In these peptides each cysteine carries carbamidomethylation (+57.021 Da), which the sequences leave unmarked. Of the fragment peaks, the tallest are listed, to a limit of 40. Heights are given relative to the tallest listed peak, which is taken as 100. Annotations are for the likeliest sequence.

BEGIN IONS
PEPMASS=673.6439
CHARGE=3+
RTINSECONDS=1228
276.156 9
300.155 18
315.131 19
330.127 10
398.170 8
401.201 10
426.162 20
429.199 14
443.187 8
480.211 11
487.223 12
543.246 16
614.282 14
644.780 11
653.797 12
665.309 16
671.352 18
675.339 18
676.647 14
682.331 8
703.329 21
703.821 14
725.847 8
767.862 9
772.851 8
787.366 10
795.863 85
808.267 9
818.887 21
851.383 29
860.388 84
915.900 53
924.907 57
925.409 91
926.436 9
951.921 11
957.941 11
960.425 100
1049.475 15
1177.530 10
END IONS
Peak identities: 276.156 y2 | 1049.475 y8 | 1177.530 y9 | 653.797 y10²⁺ | 703.329 y11²⁺ | 795.863 y13²⁺ | 860.388 y14²⁺ | 924.907 y15²⁺ | 960.425 y16²⁺ | 300.155 b3 | 429.199 b4 | 614.282 b6 | 644.780 y10-H2O²⁺ | 787.366 y13-NH3²⁺ | 851.383 y14-H2O²⁺ | 915.900 y15-H2O²⁺ | 951.921 y16-NH3²⁺ | 401.201 a4 | 315.131 internal-EGQ | 330.127 internal-AEE | 925.409 y15²⁺ iso1
Leading candidate: VAEEGQVEQTEEEREEK (prob. 99%)
PTMs: none; Error: +1.1 ppm; Matched intensity: 74%; Measured neutral mass: 2017.910 Da

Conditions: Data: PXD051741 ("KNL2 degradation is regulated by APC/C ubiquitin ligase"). Sample: Arabidopsis thaliana. The study asks how the kinetochore protein KNL2 is degraded in Arabidopsis and tests the role of the APC/C ubiquitin ligase. Tagged KNL2 was affinity-purified from Arabidopsis suspension cells, and the co-purified proteins were identified by gel-based LC-MS/MS to find interaction partners, including ubiquitin-pathway proteins. Experimental condition: extract: IgG bead affinity purification, in-gel tryptic digest. Proteins were cut into peptides with trypsin. MS instrument: maXis.